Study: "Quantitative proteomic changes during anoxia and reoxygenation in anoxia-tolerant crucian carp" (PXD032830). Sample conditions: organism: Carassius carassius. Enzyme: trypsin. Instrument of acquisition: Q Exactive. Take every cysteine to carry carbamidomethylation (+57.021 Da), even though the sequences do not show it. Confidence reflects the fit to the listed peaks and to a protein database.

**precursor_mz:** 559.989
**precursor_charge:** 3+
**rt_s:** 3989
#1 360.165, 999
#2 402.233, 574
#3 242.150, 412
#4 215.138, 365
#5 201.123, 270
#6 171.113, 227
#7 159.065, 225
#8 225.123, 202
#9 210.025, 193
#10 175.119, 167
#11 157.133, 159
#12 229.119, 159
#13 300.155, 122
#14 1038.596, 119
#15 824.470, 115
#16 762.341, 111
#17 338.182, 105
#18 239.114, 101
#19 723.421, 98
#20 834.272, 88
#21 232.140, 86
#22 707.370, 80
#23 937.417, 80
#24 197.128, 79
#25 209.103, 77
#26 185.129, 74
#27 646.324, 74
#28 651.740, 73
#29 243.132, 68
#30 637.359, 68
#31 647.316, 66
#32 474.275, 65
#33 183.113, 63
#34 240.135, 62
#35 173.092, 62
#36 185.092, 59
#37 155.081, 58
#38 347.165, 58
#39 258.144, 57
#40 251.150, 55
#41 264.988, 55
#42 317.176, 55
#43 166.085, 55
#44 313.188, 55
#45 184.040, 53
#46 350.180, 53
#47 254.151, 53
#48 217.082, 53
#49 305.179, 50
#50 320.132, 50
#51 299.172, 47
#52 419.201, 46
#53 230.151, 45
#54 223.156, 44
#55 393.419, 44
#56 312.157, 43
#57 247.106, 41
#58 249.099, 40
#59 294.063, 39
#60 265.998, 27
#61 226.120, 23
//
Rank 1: IQAVEVTITHLAPGTK - fairly high
Theoretical neutral mass: 1676.9461 Da
Intensity explained: 26%
Backbone bonds with an ion: 7 of 15
Neutral mass: 1676.945 Da
Order not fixed by the main ion series: I1-Q2, V4-V6, T7-I8, H10-A12, G14-K16
Fragment assignments:
225.123  b(2)-NH3
226.120  internal APG
230.151  y(2)-H2O
242.150  b(2)
299.172  internal QAV
300.155  internal AVE
305.179  y(3)
313.188  b(3)
402.233  y(4)
723.421  y(7)
824.470  y(8)
1038.596  y(10)